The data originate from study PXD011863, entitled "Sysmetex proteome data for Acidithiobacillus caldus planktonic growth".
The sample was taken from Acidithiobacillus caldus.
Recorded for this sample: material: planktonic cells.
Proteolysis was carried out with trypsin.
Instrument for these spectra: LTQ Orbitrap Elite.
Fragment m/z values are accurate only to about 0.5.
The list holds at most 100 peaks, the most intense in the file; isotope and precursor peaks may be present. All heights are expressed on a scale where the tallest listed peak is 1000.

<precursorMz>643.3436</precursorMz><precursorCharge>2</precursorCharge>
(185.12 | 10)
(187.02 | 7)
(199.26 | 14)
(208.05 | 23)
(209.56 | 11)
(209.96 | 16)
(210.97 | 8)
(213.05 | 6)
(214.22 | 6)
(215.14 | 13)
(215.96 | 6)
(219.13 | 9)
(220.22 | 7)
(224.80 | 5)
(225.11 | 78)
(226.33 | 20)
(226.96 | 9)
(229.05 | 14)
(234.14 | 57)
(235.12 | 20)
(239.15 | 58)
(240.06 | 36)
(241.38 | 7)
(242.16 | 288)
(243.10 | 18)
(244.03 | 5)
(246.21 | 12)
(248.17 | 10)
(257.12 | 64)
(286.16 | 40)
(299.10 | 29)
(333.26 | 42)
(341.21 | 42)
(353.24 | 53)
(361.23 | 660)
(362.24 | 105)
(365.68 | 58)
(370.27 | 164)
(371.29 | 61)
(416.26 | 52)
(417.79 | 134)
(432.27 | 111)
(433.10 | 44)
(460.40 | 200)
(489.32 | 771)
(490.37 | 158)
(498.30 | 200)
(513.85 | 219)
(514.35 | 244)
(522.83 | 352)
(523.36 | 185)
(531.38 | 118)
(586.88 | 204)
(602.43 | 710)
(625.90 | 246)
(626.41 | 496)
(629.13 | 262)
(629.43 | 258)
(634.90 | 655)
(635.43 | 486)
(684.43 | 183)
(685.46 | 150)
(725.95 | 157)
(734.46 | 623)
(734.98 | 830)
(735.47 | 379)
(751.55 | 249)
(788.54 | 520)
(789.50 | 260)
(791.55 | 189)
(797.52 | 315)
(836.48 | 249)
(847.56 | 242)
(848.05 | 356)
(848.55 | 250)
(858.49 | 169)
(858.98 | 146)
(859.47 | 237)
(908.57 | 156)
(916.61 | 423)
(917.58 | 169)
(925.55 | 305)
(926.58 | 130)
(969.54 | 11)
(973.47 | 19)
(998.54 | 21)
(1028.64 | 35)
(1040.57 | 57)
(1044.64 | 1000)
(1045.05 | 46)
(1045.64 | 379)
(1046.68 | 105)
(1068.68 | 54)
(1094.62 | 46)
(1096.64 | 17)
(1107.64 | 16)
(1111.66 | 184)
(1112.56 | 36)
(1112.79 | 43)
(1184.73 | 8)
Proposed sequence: LQQQWLQWR, high, 99%
Modifications: none | Calculated monoisotopic mass: 1284.6727 Da | Mass error: -0.1 ppm | Share of listed intensity explained: 44% | Cleavages seen: 8 of 8 | Protein: Chemotaxis protein (BAE27_04895, A0A1E7YVW1) | Location: 430-438 | Protein's organism: Acidithiobacillus caldus | Neutral mass: 1284.673 Da
Ion assignments: 361.23 = y2 | 489.32 = y3 | 602.43 = y4 | 788.54 = y5 | 916.61 = y6 | 1044.64 = y7 | 522.83 = y7^2 | 586.88 = y8^2 | 242.16 = b2 | 370.27 = b3 | 498.30 = b4 | 684.43 = b5 | 797.52 = b6 | 925.55 = b7 | 1111.66 = b8 | 225.11 = b2-17 | 353.24 = b3-17 | 908.57 = b7-17 | 1094.62 = b8-17 | 362.24 = y2+i | 490.37 = y3+i | 789.50 = y5+i | 917.58 = y6+i | 926.58 = b7+i | 1112.56 = b8+i